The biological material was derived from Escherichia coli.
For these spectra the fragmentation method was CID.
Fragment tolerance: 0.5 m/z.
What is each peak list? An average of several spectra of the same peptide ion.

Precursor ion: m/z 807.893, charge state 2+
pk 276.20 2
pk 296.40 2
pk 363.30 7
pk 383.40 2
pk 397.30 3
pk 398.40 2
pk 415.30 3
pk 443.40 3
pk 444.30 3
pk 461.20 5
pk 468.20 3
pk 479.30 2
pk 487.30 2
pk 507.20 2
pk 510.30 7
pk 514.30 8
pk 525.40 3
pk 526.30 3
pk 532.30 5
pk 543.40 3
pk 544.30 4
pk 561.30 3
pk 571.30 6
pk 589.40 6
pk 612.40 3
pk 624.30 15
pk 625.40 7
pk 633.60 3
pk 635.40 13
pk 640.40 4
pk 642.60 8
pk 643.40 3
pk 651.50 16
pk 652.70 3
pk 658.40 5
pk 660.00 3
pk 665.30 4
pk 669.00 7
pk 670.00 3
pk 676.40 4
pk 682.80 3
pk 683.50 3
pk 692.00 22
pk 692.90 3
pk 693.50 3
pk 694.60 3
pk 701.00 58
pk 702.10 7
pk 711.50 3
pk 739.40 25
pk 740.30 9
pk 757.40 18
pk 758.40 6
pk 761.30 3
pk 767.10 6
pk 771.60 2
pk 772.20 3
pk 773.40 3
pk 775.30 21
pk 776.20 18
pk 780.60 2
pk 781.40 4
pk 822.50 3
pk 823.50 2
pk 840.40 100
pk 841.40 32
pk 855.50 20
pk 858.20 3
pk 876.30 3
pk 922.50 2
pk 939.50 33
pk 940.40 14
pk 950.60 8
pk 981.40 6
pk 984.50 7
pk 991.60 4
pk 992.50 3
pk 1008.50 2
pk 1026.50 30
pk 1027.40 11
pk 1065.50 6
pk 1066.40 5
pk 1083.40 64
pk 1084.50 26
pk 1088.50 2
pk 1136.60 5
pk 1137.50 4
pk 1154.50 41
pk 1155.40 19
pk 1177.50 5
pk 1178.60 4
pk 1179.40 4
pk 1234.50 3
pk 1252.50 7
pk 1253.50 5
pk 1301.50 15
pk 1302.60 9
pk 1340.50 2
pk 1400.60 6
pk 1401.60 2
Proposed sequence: TIVM[+15.9949]AGSVTDNFSTR (very high)
Chemical formula: C67H111N19O25S
Explained intensity: 74%
Backbone bonds with an ion: 12 of 14
Source protein: Quinoprotein glucose dehydrogenase (gcd, P15877)
Order taken from the database: T1-I2, T14-R15
Assigned peaks:
mz,ion
276.20,y2
363.30,y3
461.20,b4
510.30,y4
514.30,b5-H2O
532.30,b5
561.30,a6
571.30,b6-H2O
589.40,b6
624.30,y5
625.40,y5 iso1
651.50,y12²⁺
658.40,b7-H2O
676.40,b7
692.00,y13-H2O²⁺
701.00,y13²⁺
739.40,y6
740.30,y6 iso1
757.40,b8-H2O or y14²⁺
775.30,b8
840.40,y7
841.40,y7 iso1
876.30,b9
922.50,y8-NH3
939.50,y8
940.40,y8 iso1
991.60,b10
1008.50,y9-H2O
1026.50,y9
1027.40,y9 iso1
1065.50,y10-H2O
1083.40,y10
1084.50,y10 iso1
1088.50,b11-NH3
1136.60,y11-H2O
1154.50,y11
1155.40,y11 iso1
1234.50,b12-H2O
1252.50,b12
1253.50,b12 iso1
1301.50,y12
1302.60,y12 iso1
1400.60,y13
1401.60,y13 iso1